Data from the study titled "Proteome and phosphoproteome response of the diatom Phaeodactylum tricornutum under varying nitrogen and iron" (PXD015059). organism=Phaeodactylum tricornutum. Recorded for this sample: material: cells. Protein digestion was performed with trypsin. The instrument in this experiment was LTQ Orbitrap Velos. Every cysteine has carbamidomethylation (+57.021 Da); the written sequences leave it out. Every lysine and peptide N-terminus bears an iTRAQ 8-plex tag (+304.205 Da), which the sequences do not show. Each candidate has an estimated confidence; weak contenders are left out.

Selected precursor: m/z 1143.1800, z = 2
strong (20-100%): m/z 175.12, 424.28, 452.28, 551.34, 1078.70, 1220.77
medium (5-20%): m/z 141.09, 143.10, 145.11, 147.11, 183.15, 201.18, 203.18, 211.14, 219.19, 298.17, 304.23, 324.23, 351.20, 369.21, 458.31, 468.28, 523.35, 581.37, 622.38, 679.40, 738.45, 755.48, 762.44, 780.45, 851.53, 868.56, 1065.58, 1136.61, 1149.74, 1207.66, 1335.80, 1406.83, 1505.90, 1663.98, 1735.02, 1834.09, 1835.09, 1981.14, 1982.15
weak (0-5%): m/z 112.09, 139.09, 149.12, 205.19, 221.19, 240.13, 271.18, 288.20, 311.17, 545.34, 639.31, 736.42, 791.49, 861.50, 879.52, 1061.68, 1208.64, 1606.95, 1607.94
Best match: FVAGTVADAAPILPISAVLR, confident, 99%
Theoretical neutral mass: 2284.3462 Da | Intensity explained: 82% | Bond coverage: 16 of 19 | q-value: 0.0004 | From protein: protein-synthesizing GTPase (PHATRDRAFT_42307, B7GB16) | Protein positions: 193-212 | Organism: Phaeodactylum tricornutum | Precursor neutral mass: 2284.345 Da
Ion assignments: 175.12 y(1)+ | 288.20 y(2)+ | 458.31 y(4)+ | 545.34 y(5)+ | 755.48 y(7)+ | 868.56 y(8)+ | 1078.70 y(10)+ | 1149.74 y(11)+ | 1220.77 y(12)+ | 1335.80 y(13)+ | 1406.83 y(14)+ | 1505.90 y(15)+ | 1606.95 y(16)+ | 1663.98 y(17)+ | 1735.02 y(18)+ | 1834.09 y(19)+ | 452.28 b(1)+ | 551.34 b(2)+ | 622.38 b(3)+ | 679.40 b(4)+ | 780.45 b(5)+ | 879.52 b(6)+ | 1065.58 b(8)+ | 1136.61 b(9)+ | 1207.66 b(10)+ | 271.18 y(2)-NH3+ | 738.45 y(7)-NH3+ | 851.53 y(8)-NH3+ | 1061.68 y(10)-NH3+ | 762.44 b(5)-H2O+ | 861.50 b(6)-H2O+ | 424.28 a(1)+ | 523.35 a(2)+ | 183.15 PI-CO internal | 211.14 PI internal | 240.13 AAP internal | 298.17 PIS internal | 324.23 PIL internal | 369.21 PISA internal | 468.28 PISAV internal | 112.09 imm(R-NH3) | 1835.09 y(19)+ 13C